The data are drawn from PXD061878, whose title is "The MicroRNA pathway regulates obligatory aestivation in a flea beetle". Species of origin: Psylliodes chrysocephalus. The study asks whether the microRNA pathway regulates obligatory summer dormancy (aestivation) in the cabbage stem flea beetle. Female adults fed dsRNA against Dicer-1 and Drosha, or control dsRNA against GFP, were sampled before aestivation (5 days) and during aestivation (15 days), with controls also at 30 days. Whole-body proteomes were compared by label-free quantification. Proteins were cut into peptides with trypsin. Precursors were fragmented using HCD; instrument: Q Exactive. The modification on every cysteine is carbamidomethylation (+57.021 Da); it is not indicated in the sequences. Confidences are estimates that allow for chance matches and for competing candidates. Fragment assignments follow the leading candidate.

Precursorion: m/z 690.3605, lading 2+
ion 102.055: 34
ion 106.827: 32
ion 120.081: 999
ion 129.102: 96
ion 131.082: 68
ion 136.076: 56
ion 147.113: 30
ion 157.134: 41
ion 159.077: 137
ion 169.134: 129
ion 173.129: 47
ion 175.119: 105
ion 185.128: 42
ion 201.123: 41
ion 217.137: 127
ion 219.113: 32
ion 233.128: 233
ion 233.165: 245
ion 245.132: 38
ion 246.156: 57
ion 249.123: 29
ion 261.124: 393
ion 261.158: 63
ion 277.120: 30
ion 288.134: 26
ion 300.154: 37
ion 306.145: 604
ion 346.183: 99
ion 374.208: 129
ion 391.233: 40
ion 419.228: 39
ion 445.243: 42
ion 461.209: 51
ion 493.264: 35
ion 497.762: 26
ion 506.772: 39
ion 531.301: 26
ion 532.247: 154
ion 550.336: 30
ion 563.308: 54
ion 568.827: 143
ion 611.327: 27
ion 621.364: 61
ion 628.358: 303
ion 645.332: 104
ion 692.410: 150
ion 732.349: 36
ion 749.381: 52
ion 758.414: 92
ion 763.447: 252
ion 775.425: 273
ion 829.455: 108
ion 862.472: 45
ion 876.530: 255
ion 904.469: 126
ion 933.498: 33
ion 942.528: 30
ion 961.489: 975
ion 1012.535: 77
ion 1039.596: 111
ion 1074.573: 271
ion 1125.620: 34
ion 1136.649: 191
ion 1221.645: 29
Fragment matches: 175.119 y1 | 246.156 y2 | 531.301 y4 | 628.358 y5 | 775.425 y6 | 904.469 y7 | 961.489 y8 | 1074.573 y9 | 1221.645 y10 | 611.327 y10²⁺ | 159.077 b2 | 306.145 b3 | 419.228 b4 | 288.134 b3-H2O | 131.082 a2 | 391.233 a4 | 219.113 internal AF | 233.165 internal FI-CO | 249.123 internal EF-CO | 261.158 internal FI | 277.120 internal EF | 300.154 internal IGE | 102.055 imm E | 120.081 imm F
Assignment: SAFIGEFPWVAR (0.99)
Molecular formula: C67H94N16O16 | Monoisotopic mass: 1378.7034 Da | Explained intensity: 55% | Bonds covered: 9 of 11 | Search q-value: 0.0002 | Protein's organism: Psylliodes chrysocephalus | Measured neutral mass: 1378.706 Da | Order taken from the database: S1-A2, W9-V10